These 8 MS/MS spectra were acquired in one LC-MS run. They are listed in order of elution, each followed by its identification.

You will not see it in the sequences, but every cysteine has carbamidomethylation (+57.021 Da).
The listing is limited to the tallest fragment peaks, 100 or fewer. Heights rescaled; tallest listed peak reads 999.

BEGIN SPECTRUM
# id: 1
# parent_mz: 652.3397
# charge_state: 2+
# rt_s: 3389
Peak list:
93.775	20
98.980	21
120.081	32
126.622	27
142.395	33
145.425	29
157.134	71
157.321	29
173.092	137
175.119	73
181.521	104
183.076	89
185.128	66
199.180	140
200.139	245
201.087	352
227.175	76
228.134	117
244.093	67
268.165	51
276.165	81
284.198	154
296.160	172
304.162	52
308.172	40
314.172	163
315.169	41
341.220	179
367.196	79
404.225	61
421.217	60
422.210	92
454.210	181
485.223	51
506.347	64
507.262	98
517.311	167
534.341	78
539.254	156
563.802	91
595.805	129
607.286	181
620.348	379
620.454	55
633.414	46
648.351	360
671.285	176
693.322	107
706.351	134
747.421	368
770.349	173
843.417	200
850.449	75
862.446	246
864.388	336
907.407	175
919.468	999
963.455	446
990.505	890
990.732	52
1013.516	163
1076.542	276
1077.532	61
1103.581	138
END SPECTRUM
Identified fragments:
| m/z | ion |
|---|---|
| 175.119 | y1 +R |
| 276.165 | y2 +T |
| 404.225 | y3 +Q |
| 517.311 | y4 +I |
| 648.351 | y5 +M |
| 747.421 | y6 +V |
| 862.446 | y7 +D |
| 919.468 | y8 +G |
| 990.505 | y9 +A |
| 1103.581 | y10 +L |
| 201.087 | b2 +EA |
| 314.172 | b3 +L |
| 183.076 | b2-H2O |
| 296.160 | b3-H2O |
| 367.196 | b4-H2O |
| 173.092 | a2 |
| 157.134 | internal AL-CO |
| 185.128 | internal AL |
| 244.093 | internal AGD |
Candidates:
- EALAGDVMIQTR	confident

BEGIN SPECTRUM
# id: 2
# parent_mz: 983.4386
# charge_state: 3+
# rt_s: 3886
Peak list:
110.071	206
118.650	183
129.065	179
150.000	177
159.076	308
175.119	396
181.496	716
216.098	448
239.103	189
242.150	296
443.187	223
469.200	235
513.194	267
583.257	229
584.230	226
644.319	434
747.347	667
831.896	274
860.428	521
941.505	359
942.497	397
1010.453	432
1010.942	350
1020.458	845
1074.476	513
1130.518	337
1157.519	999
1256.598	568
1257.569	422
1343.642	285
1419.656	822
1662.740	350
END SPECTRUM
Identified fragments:
| m/z | ion |
|---|---|
| 175.119 | y1 +R |
| 747.347 | y5 |
| 860.428 | y6 +I |
| 1020.458 | y7 +C |
| 1157.519 | y8 +H |
| 1256.598 | y9 +V |
| 1419.656 | y10 +Y |
| 1662.740 | y13 +SGV |
| 831.896 | y13++ |
| 1010.453 | y17++ |
| 1074.476 | y19++ +GA |
| 159.076 | b2 +SA |
| 216.098 | b3 +G |
| 513.194 | b6-NH3 |
| 583.257 | b7-H2O |
| 584.230 | b7-NH3 |
| 129.065 | internal AG |
| 110.071 | imm H |
Candidates:
- SAGAENAAEGAGQGDSGVYVHCIWEQER	probable

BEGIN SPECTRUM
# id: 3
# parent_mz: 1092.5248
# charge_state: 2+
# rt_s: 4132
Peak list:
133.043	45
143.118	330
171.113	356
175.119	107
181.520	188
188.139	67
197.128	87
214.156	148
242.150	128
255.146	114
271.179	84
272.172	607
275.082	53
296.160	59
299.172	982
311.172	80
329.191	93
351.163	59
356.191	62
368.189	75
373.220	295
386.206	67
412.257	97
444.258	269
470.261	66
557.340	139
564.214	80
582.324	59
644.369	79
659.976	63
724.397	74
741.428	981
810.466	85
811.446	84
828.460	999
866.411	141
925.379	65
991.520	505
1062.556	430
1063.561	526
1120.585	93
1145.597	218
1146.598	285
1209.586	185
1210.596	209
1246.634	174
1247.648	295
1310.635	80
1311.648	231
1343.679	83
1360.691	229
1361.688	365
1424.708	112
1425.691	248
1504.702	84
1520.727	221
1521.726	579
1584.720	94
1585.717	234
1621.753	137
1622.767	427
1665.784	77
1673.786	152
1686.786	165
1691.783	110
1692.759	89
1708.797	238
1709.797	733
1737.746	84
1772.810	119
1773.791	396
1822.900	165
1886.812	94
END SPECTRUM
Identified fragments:
| m/z | ion |
|---|---|
| 175.119 | y1 +R |
| 272.172 | y2 +P |
| 373.220 | y3 +T |
| 444.258 | y4 +A |
| 557.340 | y5 +L |
| 644.369 | y6 +S |
| 741.428 | y7 +P |
| 828.460 | y8 +S |
| 991.520 | y9 +Y |
| 1062.556 | y10 +A |
| 1209.586 | y11 +M(+15.99) |
| 1310.635 | y12 +T |
| 1584.720 | y14 +CN |
| 1772.810 | y16 +ST |
| 171.113 | b2 +GL |
| 299.172 | b3 +Q |
| 412.257 | b4 +I |
| 255.146 | y2-NH3 |
| 356.191 | y3-NH3 |
| 724.397 | y7-NH3 |
| 1145.597 | y11-CH4SO |
| 1360.691 | y13-CH4SO |
| 1520.727 | y14-CH4SO |
| 1708.797 | y16-CH4SO |
| 582.324 | b6-H2O |
| 143.118 | a2 |
| 271.179 | a3 |
| 214.156 | internal LQ-CO |
| 242.150 | internal LQ |
| 275.082 | internal CN |
| 470.261 | internal PSLAT |
| 133.043 | imm C(cam) |
| 1063.561 | y10 iso1 |
| 1146.598 | y11-CH4SO iso1 |
| 1210.596 | y11 iso1 |
| 1361.688 | y13-CH4SO iso1 |
Candidates:
- GLQISTCNTM(+15.99)AYSPSLATPR	confident

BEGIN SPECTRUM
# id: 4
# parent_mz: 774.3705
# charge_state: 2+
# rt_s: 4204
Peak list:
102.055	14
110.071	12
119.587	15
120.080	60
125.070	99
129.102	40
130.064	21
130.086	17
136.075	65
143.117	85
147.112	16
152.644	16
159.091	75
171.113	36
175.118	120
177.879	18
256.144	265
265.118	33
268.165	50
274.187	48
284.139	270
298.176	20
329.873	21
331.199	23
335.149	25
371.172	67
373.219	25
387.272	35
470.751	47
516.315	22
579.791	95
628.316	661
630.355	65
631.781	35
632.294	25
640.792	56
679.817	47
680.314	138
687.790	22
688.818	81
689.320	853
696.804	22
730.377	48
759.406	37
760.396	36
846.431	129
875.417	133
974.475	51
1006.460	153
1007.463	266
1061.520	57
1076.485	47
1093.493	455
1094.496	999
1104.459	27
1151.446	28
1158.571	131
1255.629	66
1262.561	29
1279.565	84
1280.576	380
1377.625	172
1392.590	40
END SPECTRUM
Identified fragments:
| m/z | ion |
|---|---|
| 175.118 | y1 +R |
| 373.219 | y3 +PT |
| 875.417 | y7 |
| 974.475 | y8 +V |
| 1061.520 | y9 +S |
| 1158.571 | y10 +P |
| 579.791 | y10++ |
| 1255.629 | y11 +P |
| 628.316 | y11++ |
| 265.118 | a2 |
| 298.176 | internal VPT |
| 102.055 | imm E |
| 136.075 | imm Y |
| 159.091 | imm W |
Candidates:
- YEPPSVWGCVPTR	confident
Likely interfering peptide: GLPWSCSENEIVR, charge 2, m/z 773.87; its peaks: b2 171.113, b3 268.165, y2 274.187, y3 387.272, y4 516.315, y5 630.355, y7 846.431, y8 1006.460, y9 1093.493, y10 1279.565

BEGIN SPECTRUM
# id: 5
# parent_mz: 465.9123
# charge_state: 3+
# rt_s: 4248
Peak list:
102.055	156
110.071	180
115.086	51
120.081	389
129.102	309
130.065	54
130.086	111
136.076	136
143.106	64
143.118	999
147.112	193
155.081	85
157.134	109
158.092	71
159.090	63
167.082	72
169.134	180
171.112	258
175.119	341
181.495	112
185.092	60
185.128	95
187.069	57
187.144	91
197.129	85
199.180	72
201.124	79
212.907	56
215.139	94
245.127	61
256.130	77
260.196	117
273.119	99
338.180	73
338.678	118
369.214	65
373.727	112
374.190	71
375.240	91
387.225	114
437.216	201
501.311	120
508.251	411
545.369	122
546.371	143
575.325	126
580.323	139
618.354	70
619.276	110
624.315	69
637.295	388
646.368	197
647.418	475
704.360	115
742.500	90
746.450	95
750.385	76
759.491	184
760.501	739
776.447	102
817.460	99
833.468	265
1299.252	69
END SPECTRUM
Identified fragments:
| m/z | ion |
|---|---|
| 175.119 | y1 +R |
| 437.216 | y3 +FD |
| 508.251 | y4 +A |
| 637.295 | y5 +E |
| 750.385 | y6 +L |
| 375.240 | b3 +KFV |
| 575.325 | b5 +EA |
| 646.368 | b6 +A |
| 158.092 | y1-NH3 |
| 273.119 | y2-NH3 |
| 619.276 | y5-H2O |
| 102.055 | imm E |
| 120.081 | imm F |
Candidates:
- KFVEAALEAFDR	confident

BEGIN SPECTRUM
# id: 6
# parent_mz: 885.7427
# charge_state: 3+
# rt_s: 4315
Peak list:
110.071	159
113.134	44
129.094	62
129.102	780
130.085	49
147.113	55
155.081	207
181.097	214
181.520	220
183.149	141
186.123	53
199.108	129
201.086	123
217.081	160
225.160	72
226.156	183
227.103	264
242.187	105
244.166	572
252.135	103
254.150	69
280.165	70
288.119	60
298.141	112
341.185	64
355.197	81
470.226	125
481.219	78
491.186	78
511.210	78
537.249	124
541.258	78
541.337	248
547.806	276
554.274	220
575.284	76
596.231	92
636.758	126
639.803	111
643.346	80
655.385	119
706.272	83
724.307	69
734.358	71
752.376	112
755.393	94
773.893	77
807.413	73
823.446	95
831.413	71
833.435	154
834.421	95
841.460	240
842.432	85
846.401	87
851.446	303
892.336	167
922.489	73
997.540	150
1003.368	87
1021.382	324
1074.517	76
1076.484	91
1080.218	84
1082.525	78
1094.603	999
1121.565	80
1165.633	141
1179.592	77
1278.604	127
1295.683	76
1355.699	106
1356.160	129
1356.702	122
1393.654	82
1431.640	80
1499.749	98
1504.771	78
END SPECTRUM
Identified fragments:
| m/z | ion |
|---|---|
| 147.113 | y1 +K |
| 244.166 | y2 +P |
| 541.337 | y5 +PTV |
| 655.385 | y6 +N |
| 841.460 | y7 +W |
| 997.540 | y9 +GV |
| 1094.603 | y10 +P |
| 547.806 | y10++ |
| 1165.633 | y11 +A |
| 1278.604 | y24++ |
| 491.186 | b4 |
| 706.272 | b6 +SQ |
| 892.336 | b8 +GE |
| 1021.382 | b9 +E |
| 129.102 | y1-H2O |
| 130.085 | y1-NH3 |
| 226.156 | y2-H2O |
| 823.446 | y7-H2O |
| 1074.517 | y21-NH3++ |
| 1003.368 | b9-H2O |
| 254.150 | internal PGV |
| 298.141 | internal EAP |
| 341.185 | internal PTAA |
| 470.226 | internal PTAAE |
| 554.274 | internal PGVWN |
Candidates:
- VDEM(+15.99)SQGEEPTAAEAPGVWNPTVPK	confident

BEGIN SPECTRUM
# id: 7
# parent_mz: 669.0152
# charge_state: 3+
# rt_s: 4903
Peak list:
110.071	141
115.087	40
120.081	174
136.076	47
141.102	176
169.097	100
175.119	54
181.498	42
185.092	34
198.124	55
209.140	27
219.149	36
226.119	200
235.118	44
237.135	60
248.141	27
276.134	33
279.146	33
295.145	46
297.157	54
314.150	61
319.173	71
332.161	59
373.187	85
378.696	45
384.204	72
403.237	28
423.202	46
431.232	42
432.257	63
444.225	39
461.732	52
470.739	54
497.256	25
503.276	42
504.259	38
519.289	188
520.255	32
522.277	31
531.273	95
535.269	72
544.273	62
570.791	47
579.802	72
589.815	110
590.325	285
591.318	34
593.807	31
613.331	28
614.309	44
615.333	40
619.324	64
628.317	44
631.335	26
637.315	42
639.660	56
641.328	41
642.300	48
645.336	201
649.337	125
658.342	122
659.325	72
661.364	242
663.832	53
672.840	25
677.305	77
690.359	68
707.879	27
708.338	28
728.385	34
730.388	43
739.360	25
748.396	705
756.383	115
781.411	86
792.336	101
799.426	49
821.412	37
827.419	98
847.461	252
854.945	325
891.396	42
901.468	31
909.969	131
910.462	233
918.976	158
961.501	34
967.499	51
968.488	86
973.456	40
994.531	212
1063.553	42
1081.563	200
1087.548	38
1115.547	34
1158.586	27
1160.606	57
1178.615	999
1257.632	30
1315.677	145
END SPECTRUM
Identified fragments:
| m/z | ion |
|---|---|
| 175.119 | y1 +R |
| 319.173 | y3 +GS |
| 432.257 | y4 +L |
| 519.289 | y5 +S |
| 590.325 | y6 +A |
| 661.364 | y7 +A |
| 748.396 | y8 +S |
| 847.461 | y9 +V |
| 994.531 | y10 +F |
| 1081.563 | y11 +S |
| 1178.615 | y12 +P |
| 589.815 | y12++ |
| 1315.677 | y13 +H |
| 658.342 | y13++ |
| 707.879 | y14++ +V |
| 781.411 | y15++ +F |
| 854.945 | y16++ +F |
| 918.976 | y17++ +Q |
| 967.499 | y18++ +P |
| 645.336 | y18+++ |
| 169.097 | b2 +AP |
| 297.157 | b3 +Q |
| 444.225 | b4 +F |
| 690.359 | b6 +FV |
| 827.419 | b7 +H |
| 1158.586 | b10 +PSF |
| 1257.632 | b11 +V |
| 672.840 | b12++ +S |
| 730.388 | y8-H2O |
| 1063.553 | y11-H2O |
| 1160.606 | y12-H2O |
| 649.337 | y13-H2O++ |
| 909.969 | y17-H2O++ |
| 910.462 | y17-NH3++ |
| 279.146 | b3-H2O |
| 497.256 | b9-H2O++ |
| 570.791 | b10-H2O++ |
| 663.832 | b12-H2O++ |
| 141.102 | a2 |
| 799.426 | a7 |
| 185.092 | internal PS |
| 198.124 | internal PQ-CO |
| 209.140 | internal VH-CO |
| 226.119 | internal PQ |
| 235.118 | internal HP |
| 237.135 | internal VH |
| 248.141 | internal QF-CO |
| 276.134 | internal QF |
| 295.145 | internal FF |
| 314.150 | internal PSF-H2O |
| 332.161 | internal PSF |
| 373.187 | internal PQF |
| 384.204 | internal FVH |
| 423.202 | internal QFF |
| 431.232 | internal PSFV |
| 520.255 | internal PQFF |
| 531.273 | internal FFVH |
| 619.324 | internal PQFFV |
| 756.383 | internal PQFFVH |
| 110.071 | imm H |
| 120.081 | imm F |
Candidates:
- APQFFVHPSFVSAASLGSR	confident

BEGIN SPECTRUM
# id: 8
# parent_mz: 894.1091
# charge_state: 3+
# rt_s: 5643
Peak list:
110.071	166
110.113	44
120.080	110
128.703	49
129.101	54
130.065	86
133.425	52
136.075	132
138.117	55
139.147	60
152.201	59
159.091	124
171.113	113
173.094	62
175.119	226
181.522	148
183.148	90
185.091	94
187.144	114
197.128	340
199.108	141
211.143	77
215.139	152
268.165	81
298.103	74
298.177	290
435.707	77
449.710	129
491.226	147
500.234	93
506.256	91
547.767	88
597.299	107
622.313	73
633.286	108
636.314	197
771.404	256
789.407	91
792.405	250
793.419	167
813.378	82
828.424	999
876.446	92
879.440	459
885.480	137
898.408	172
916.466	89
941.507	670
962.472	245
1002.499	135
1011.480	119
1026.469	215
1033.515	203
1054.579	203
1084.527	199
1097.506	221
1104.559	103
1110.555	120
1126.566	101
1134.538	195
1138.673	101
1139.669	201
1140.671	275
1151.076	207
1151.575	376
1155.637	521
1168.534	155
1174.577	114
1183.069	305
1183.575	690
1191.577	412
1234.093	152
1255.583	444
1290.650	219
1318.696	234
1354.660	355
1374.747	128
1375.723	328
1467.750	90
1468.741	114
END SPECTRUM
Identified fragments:
| m/z | ion |
|---|---|
| 175.119 | y1 +R |
| 636.314 | y5 |
| 792.405 | y7 +GV |
| 879.440 | y8 +S |
| 1026.469 | y9 +M(+15.99) |
| 1097.506 | y10 +A |
| 1168.534 | y11 +A |
| 1255.583 | y12 +S |
| 1354.660 | y13 +V |
| 1467.750 | y14 +L |
| 916.466 | y17++ +LNH |
| 1002.499 | y19++ +GD |
| 1134.538 | y21++ +TY |
| 1183.069 | y22++ +P |
| 215.139 | b2 +LT |
| 962.472 | b9 |
| 1033.515 | y10-CH4SO |
| 1191.577 | y12-CH4SO |
| 1290.650 | y13-CH4SO |
| 1151.076 | y22-CH4SO++ |
| 1174.577 | y22-NH3++ |
| 197.128 | b2-H2O |
| 298.177 | b3-H2O |
| 187.144 | a2 |
| 110.071 | imm H |
| 136.075 | imm Y |
| 1151.575 | y22-CH4SO++ iso1 |
| 1183.575 | y22++ iso1 |
| 1468.741 | y14 iso1 |
Candidates:
- LTTPTYGDLNHLVSAAM(+15.99)SGVTCSLR	confident

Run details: Taxonomy: Toxoplasma gondii ME49. Bead-bound proteins boiled in reducing buffer, partly separated on 12% Bis-Tris gel, Coomassie-stained, excised, reduced, alkylated, trypsin-digested in gel; 2 h C18 nanoLC on Orbitrap Eclipse, data-dependent HCD MS2. The sample: strain: ME49; extract: in-gel tryptic digest. Digestion of the proteins employed trypsin. Acquisition was done on Orbitrap Eclipse.